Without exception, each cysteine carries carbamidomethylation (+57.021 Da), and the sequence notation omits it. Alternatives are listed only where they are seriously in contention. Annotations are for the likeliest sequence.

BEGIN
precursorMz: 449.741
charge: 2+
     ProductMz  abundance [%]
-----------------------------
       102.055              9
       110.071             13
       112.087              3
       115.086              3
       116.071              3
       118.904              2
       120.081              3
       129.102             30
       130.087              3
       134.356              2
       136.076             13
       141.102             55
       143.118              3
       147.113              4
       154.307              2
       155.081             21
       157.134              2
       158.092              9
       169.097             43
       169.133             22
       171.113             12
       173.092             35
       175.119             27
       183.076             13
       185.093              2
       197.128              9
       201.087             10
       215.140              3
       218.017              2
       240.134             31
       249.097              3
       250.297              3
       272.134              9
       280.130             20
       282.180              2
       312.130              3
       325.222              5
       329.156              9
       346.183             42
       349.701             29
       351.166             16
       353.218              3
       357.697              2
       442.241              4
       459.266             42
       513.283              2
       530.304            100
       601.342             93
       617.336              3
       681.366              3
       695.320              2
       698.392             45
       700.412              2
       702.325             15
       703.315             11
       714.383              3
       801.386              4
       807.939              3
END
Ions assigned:
102.055  a1+
112.087  immonium R-NH3
141.102  int. AP-CO
143.118  int. LG-CO
158.092  y1-NH3+
169.097  int. AP
171.113  int. LG
173.092  a2+
175.119  y1+
183.076  b2-H2O+
201.087  b2+
240.134  int. APA
272.134  y2-NH3+
280.130  b3-H2O+
329.156  y3-NH3+
346.183  y3+
349.701  y7++
351.166  b4-H2O+
353.218  int. PAAL
442.241  y4-NH3+
459.266  y4+
513.283  y5-NH3+
530.304  y5+
601.342  y6+
681.366  y7-NH3+
698.392  y7+
Hits:
1. EAPAALGNR (0.99)
Modifications: none
Molecular formula: C37H63N13O13
Theoretical neutral mass: 897.4668 Da
Source protein: dihydrolipoyllysine-residue succinyltransferase (NCU02438, Q7S3Y3)
Residues: 182-190
Organism: Neurospora crassa
Measured neutral mass: 897.467 Da
Residues the ladder does not order: E1-A2, G7-N8

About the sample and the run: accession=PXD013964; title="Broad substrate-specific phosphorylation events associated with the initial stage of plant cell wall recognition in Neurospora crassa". The sample analysed here came from Neurospora crassa. Protease for the digest: trypsin. These spectra were measured on Q Exactive.